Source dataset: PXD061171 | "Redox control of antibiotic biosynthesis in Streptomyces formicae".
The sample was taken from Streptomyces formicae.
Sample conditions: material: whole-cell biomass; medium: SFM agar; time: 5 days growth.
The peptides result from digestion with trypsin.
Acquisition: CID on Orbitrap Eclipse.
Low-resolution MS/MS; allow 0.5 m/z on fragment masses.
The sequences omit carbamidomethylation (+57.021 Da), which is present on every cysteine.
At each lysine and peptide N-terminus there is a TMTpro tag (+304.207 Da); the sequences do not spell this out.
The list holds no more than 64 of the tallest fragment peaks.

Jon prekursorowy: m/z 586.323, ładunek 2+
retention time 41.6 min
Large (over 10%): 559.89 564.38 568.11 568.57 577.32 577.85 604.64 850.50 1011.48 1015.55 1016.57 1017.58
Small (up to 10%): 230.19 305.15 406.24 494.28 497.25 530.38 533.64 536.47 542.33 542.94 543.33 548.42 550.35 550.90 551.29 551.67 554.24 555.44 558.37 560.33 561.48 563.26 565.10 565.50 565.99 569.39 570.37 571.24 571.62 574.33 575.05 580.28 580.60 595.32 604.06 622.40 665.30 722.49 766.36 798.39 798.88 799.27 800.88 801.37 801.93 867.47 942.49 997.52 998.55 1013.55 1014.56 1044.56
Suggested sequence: TSATGQFR 0.98
Calculated mass: 1170.6318 Da; Share of listed intensity explained: 19%; Measured neutral mass: 1170.631 Da; Termini: one end was not made by the enzyme; Stretches of unproven order: S2-A3
Ion assignments:
406.24	b1
564.38	b3
577.32	prec-H2O++
665.30	b4
722.49	b5
766.36	y7
850.50	b6
997.52	b7
998.55	b7 13C